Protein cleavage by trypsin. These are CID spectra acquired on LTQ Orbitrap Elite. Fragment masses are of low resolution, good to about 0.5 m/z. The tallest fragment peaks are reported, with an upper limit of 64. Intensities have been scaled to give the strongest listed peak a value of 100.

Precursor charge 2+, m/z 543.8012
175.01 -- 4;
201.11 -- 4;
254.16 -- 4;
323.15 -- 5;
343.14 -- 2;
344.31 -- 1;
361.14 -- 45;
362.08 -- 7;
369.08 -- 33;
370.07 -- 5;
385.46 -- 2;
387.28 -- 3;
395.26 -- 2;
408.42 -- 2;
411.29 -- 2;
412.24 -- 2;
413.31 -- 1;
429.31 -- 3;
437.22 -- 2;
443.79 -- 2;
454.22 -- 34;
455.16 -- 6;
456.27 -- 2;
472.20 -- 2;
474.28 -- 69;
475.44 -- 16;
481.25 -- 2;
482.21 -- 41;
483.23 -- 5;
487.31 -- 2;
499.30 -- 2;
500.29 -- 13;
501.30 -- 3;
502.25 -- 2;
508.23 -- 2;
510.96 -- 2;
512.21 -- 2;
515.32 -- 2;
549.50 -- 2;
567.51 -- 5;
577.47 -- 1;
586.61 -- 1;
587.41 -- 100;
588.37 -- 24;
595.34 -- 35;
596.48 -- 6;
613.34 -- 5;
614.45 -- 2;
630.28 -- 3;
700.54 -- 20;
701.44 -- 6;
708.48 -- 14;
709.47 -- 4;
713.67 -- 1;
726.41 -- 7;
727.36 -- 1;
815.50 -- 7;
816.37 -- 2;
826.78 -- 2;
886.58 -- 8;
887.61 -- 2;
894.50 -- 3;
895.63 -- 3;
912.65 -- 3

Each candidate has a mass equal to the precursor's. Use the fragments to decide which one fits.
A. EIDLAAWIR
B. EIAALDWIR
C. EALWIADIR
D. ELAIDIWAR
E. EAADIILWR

Best fit: E

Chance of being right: 99%
Assignments: 175.01 [y1]; 201.11 [b2]; 254.16 [b3-18]; 361.14 [y2]; 362.08 [y2+i]; 369.08 [b4-18]; 370.07 [b4-18+i]; 387.28 [b4]; 443.79 [y7(2+)]; 474.28 [y3]; 475.44 [y3+i]; 482.21 [b5-18]; 483.23 [b5-18+i]; 500.29 [b5]; 501.30 [b5+i]; 587.41 [y4]; 588.37 [y4+i]; 595.34 [b6-18]; 596.48 [b6-18+i]; 613.34 [b6]; 614.45 [b6+i]; 700.54 [y5]; 701.44 [y5+i]; 708.48 [b7-18]; 709.47 [b7-18+i]; 726.41 [b7]; 727.36 [b7+i]; 815.50 [y6]; 816.37 [y6+i]; 886.58 [y7]; 887.61 [y7+i]; 894.50 [b8-18]; 912.65 [b8]